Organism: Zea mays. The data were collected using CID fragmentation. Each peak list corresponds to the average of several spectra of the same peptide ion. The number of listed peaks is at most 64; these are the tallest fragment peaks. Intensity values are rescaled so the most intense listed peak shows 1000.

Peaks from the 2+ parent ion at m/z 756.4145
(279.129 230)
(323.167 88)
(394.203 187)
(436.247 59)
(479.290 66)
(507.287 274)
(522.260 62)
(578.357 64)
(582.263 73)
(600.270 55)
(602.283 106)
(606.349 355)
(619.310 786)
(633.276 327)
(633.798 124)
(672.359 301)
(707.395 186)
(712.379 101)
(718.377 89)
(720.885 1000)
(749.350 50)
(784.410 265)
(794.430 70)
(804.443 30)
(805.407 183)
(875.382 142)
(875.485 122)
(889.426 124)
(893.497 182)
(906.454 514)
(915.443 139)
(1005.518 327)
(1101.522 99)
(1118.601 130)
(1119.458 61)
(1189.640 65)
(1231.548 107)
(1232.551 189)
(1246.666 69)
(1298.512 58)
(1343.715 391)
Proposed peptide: APPGALVTSVPGFGNK
How sure: 99%
Monoisotopic mass: 1510.8144 Da | Cleavages seen: 11 of 15 | Residues whose order the peaks leave open: G12-K16
Peak assignments:
mz,ion
323.167,b4
394.203,b5
436.247,internal PPGAL
479.290,a6
507.287,b6
522.260,y5
578.357,a7
602.283,y6-NH3
606.349,b7
619.310,y6
672.359,y14^2
707.395,b8
712.379,y15-NH3^2
718.377,y7
720.885,y15^2
794.430,b9
805.407,y8
875.485,b10-H2O
889.426,y9-NH3
893.497,b10
906.454,y9
1005.518,y10
1118.601,y11
1189.640,y12
1246.666,y13
1343.715,y14